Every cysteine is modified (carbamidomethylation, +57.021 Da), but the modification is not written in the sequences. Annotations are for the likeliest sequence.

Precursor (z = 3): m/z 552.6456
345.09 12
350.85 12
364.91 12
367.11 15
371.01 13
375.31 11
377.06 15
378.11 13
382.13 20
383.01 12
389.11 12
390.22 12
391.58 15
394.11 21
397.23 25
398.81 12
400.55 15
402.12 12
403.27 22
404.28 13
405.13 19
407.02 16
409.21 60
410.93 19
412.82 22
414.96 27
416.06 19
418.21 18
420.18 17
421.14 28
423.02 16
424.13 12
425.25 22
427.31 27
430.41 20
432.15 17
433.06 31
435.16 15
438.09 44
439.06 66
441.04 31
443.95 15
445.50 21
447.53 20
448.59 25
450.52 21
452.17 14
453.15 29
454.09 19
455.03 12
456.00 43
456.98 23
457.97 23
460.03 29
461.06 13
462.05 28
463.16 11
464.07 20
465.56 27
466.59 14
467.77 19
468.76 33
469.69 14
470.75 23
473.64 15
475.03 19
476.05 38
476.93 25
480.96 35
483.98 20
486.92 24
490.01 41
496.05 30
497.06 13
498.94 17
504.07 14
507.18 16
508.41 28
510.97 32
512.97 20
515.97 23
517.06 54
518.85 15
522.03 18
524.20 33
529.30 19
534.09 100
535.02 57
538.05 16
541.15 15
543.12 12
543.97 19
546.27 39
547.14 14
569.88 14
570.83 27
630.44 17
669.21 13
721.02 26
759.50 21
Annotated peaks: {"630.44": "y6", "759.50": "y7"}
What it could be:
* AGSPVKEVEEIISVAK, 90%
Mods: none
Precursor error: +0.5 ppm
Matched intensity: 2%
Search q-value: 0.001
Protein: Neurofilament medium polypeptide (NEFM, A0A6J0SBA8)
Precursor neutral mass: 1654.915 Da
Order not shown by the fragments: A1-E9, I11-K16

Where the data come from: Origin (species): Pogona vitticeps. For digestion, trypsin was used. Analysis was carried out on Orbitrap Fusion Lumos. Fragment masses are of low resolution, good to about 0.5 m/z.